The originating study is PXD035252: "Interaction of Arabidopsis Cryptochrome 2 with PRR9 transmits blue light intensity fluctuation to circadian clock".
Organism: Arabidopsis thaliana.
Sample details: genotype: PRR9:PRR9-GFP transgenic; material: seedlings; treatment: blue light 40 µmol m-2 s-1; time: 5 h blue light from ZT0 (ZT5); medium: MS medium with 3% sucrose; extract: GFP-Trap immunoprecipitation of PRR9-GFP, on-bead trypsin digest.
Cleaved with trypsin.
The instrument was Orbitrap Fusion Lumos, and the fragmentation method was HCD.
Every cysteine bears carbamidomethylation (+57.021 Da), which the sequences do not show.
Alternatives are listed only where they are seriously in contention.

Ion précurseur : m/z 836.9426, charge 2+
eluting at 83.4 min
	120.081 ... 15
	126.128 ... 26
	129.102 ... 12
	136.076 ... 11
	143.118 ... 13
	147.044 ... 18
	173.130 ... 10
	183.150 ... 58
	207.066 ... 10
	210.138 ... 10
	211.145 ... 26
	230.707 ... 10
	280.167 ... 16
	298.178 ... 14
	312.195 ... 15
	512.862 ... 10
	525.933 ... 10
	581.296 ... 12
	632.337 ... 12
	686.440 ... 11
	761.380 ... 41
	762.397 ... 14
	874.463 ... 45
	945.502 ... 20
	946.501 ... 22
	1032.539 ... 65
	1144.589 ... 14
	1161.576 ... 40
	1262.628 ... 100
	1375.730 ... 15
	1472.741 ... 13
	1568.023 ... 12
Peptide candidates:
* ISPITESAIEELQSR, 0.99
Theoretical neutral mass: 1671.8679 Da; Cleavages seen: 9 of 14; Measured neutral mass: 1671.871 Da; Order not fixed by the main ion series: I1-S2, E11-R15
Ion assignments: 1262.628 -> y11; 1032.539 -> y9; 183.150 -> int(PI-CO); 874.463 -> y7; 761.380 -> y6; 1161.576 -> y10; 211.145 -> int(PI); 946.501 -> y8 iso1; 945.502 -> y8; 280.167 -> b3-H2O; 312.195 -> int(PIT); 1375.730 -> y12; 298.178 -> b3; 1472.741 -> y13; 581.296 -> y10^2+; 632.337 -> y5; 173.130 -> a2